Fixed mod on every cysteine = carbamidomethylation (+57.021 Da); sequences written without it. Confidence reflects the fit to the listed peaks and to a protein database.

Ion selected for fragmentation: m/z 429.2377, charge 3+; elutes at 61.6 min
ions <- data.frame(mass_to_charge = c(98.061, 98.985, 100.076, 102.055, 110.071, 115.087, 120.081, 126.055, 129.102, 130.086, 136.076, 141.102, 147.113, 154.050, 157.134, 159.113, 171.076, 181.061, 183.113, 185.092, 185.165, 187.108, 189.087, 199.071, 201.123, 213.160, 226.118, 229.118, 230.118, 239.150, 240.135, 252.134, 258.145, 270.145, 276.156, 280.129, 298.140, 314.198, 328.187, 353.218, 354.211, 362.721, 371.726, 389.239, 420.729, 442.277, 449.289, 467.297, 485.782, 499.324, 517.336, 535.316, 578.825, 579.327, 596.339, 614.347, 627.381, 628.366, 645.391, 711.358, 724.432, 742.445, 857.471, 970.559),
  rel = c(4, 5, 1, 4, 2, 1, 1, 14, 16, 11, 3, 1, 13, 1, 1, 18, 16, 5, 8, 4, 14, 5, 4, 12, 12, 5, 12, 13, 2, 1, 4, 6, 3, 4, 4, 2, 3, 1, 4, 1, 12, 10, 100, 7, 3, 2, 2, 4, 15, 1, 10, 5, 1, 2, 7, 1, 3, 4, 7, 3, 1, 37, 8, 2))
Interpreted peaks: 147.113 y1 | 276.156 y2 | 389.239 y3 | 517.336 y4 | 645.391 y5 | 742.445 y6 | 371.726 y6²⁺ | 857.471 y7 | 970.559 y8 | 485.782 y8²⁺ | 535.316 y9²⁺ | 129.102 y1-H2O | 130.086 y1-NH3 | 258.145 y2-H2O | 499.324 y4-H2O | 627.381 y5-H2O | 628.366 y5-NH3 | 314.198 y5-H2O²⁺ | 724.432 y6-H2O | 362.721 y6-H2O²⁺ | 420.729 y7-NH3²⁺ | 199.071 b2-H2O | 298.140 b3-H2O | 102.055 a1 | 189.087 a2 | 159.113 internal-SV-CO | 185.165 internal-VL-CO | 187.108 internal-SV | 201.123 internal-LD-CO | 213.160 internal-VL | 226.118 internal-PQ | 229.118 internal-LD | 328.187 internal-VLD | 354.211 internal-PQK | 467.297 internal-PQKL | 596.339 internal-PQKLE
Assignment: ESVLDPQKLEK 99%
Chemical formula: C56H96N14O20
Monoisotopic mass: 1284.6925 Da
Intensity explained: 80%
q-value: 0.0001
Order not fixed by the main ion series: E1-S2

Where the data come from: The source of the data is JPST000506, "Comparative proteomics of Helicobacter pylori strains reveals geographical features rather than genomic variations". Conditions of this sample: organism: Helicobacter pylori. Proteolysis: trypsin.